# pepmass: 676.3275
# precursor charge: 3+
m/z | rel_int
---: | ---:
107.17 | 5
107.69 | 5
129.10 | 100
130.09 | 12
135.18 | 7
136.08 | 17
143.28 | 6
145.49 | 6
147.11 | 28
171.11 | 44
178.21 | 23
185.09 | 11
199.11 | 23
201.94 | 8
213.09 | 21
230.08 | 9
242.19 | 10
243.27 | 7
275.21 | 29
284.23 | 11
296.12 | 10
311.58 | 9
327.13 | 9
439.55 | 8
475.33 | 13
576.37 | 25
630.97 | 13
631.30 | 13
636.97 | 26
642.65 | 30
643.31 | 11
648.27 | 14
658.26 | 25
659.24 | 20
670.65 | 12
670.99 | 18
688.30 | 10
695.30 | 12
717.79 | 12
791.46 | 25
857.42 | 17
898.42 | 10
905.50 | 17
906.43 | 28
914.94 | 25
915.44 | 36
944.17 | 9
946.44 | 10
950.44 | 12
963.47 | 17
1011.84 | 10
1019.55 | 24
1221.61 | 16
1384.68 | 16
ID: TPDNSKYSN(deam)NNNTTSLKK, 0.80 or TPDNSKYSNN(deam)NNTTSLKK, 0.15
Too few site-determining ions to place the modification firmly.
Measured neutral mass: 2025.961 Da
Annotated peaks for the first candidate: 129.10 y1-H2O+, 130.09 y1-NH3+, 136.08 imm. Y, 147.11 y1+, 171.11 a2+, 185.09 PD-CO internal, 199.11 b2+, 213.09 PD internal, 230.08 DN internal, 242.19 LK internal, 275.21 y2+, 296.12 b3-H2O+, 327.13 PDN internal, 475.33 y4+, 576.37 y5+, 642.65 y17+++, 643.31 b6+, 670.65 p-NH3+++, 670.99 p-NH3+++ 13C, 717.79 b13-NH3++, 791.46 y7+, 857.42 y15++, 905.50 y8+, 906.43 y16-NH3++, 914.94 y16++, 915.44 y16++ 13C, 963.47 y17++, 1019.55 y9+, 1221.61 y11+, 1384.68 y12+

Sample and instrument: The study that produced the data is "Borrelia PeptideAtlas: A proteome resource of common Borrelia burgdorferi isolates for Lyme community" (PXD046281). Organism(s): Borreliella burgdorferi. Conditions of this sample: run type: fraction series; strain: B31-5A4; extract: total proteome, high pH reversed-phase fractionation; fraction: fraction 13.